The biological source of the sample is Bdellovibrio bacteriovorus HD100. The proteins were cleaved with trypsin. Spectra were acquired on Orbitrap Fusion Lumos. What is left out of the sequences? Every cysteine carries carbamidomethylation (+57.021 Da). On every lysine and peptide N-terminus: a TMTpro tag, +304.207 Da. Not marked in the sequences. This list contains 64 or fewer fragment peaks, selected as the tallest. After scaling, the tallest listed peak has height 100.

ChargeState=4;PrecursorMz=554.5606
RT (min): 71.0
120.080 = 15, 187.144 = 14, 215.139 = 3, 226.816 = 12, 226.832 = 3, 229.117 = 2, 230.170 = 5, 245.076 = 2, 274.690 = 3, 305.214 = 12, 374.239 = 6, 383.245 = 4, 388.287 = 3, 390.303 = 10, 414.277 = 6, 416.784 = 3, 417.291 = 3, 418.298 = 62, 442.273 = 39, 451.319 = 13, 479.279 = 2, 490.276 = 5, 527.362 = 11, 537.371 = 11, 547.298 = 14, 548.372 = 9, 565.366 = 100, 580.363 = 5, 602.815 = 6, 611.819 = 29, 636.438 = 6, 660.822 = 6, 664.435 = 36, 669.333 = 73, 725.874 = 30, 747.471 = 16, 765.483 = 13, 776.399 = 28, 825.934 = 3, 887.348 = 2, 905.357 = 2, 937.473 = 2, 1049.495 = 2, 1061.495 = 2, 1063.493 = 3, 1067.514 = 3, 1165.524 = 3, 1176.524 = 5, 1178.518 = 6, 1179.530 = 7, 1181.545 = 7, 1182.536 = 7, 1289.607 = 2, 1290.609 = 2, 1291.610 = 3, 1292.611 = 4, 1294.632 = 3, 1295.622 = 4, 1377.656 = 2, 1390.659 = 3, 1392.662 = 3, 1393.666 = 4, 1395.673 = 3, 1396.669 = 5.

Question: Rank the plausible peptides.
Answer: LFVTLDENNREEK
Match confidence: 0.99
Close rivals: none found

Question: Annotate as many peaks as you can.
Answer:
120.080  immonium F
187.144  internal-TL-CO
215.139  internal-TL
229.117  internal-LD
245.076  internal-DE
305.214  tag ion
390.303  a(1)
418.298  b(1)
451.319  y(1)
490.276  y(5)^2+
537.371  a(2)
547.298  y(6)^2+
565.366  b(2)
580.363  y(2)
602.815  y(7)-H2O^2+
611.819  y(7)^2+
636.438  a(3)
660.822  y(8)-NH3^2+
664.435  b(3)
669.333  y(8)^2+
725.874  y(9)^2+
747.471  b(4)-H2O
765.483  b(4)
776.399  y(10)^2+
825.934  y(11)^2+

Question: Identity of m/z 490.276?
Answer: Assignment for m/z 490.276: y(5)^2+, i.e. the last 5 residues (NREEK), charge 2+.